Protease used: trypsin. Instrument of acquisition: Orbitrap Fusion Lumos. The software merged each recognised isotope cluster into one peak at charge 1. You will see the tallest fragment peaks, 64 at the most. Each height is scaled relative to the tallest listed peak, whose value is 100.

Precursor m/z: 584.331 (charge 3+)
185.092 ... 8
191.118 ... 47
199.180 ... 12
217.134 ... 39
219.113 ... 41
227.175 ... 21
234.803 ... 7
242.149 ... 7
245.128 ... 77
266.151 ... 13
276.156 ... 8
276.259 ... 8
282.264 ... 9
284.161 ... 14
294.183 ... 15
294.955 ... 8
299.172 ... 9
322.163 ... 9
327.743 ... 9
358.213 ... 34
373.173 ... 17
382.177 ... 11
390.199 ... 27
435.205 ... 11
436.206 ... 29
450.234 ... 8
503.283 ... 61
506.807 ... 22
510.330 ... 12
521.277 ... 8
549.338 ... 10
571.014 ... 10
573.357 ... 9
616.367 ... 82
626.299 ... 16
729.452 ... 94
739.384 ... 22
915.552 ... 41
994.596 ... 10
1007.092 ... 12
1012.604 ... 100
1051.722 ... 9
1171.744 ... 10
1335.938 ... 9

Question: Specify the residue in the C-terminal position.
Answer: Lysine (K).

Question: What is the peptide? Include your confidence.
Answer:
1. AFYPFLPSVLLLNEK, probability 99%

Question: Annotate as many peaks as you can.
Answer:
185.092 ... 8 int. PS
191.118 ... 47 a(2)
199.180 ... 12 int. LL-28
217.134 ... 39 int. PF-28
219.113 ... 41 b(2)
227.175 ... 21 int. LL
234.803 ... 7 ?
242.149 ... 7 ?
245.128 ... 77 int. PF
266.151 ... 13 int. PSV-18
276.156 ... 8 y(2)
276.259 ... 8 ?
282.264 ... 9 ?
284.161 ... 14 int. PSV
294.183 ... 15 ?
294.955 ... 8 ?
299.172 ... 9 ?
322.163 ... 9 ?
327.743 ... 9 ?
358.213 ... 34 int. PFL
373.173 ... 17 y(3)-17
382.177 ... 11 b(3)
390.199 ... 27 y(3)
435.205 ... 11 ?
436.206 ... 29 ?
450.234 ... 8 ?
503.283 ... 61 y(4)
506.807 ... 22 y(9)^2
510.330 ... 12 int. PSVLL
521.277 ... 8 int. YPFL
549.338 ... 10 ?
571.014 ... 10 ?
573.357 ... 9 ?
616.367 ... 82 y(5)
626.299 ... 16 b(5)
729.452 ... 94 y(6)
739.384 ... 22 b(6)
915.552 ... 41 y(8)
994.596 ... 10 y(9)-18
1007.092 ... 12 ?
1012.604 ... 100 y(9)
1051.722 ... 9 ?
1171.744 ... 10 ?
1335.938 ... 9 ?

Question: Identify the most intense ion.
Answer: Ion: y(9). m/z: 1012.604. Corresponds to the last 9 residues (PSVLLLNEK), charge 1+.

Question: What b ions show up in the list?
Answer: b2, b3, b5 and b6.

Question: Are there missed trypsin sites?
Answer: No.